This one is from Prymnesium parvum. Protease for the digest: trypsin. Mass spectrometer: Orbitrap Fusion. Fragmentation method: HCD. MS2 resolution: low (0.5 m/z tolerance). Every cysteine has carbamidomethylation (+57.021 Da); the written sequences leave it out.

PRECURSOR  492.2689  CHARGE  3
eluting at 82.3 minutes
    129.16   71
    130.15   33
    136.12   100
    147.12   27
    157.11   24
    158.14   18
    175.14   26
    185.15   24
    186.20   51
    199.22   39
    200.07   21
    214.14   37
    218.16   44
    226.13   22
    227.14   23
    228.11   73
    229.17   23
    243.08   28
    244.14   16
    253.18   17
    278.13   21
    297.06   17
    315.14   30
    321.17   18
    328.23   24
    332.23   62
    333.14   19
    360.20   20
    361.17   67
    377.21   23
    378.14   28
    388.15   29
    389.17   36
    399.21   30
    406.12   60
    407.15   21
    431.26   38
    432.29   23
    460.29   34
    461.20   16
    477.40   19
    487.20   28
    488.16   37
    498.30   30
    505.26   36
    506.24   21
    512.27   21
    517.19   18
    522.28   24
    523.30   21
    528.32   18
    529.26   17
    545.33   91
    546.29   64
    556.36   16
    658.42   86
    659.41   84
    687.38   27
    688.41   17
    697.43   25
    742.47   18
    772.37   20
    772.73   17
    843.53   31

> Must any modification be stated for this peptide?
No, none.

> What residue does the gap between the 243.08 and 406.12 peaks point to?
The step is 163.04; tyrosine (Y) has residue mass 163.06 and matches it.

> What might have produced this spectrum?
QGGYVQALINVNAK
How sure: secure, 99%

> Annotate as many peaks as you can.
136.12 (imm Y) | 545.33 (y5) | 658.42 (y6) | 129.16 (y1-H2O) | 332.23 (y3) | 406.12 (b4) | 186.20 (b2) | 218.16 (y2) | 431.26 (y4) | 389.17 (b4-NH3) | 505.26 (b5) | 315.14 (y3-NH3) | 388.15 (b4-H2O) | 243.08 (b3) | 147.12 (y1) | 226.13 (b3-NH3) | 407.15 (b4 iso1) | 528.32 (y5-NH3)

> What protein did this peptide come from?
Uncharacterized protein (AB1Y20_015490, A0AB34K346), residues 152 to 165.

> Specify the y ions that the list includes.
y1, y2, y3, y4, y5 and y6.

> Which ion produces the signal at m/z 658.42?
The identity of the m/z 658.42 peak is y6: the last 6 residues (INVNAK), charge 1+.

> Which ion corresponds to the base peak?
The m/z 136.12 peak is imm Y, meaning the immonium ion of tyrosine.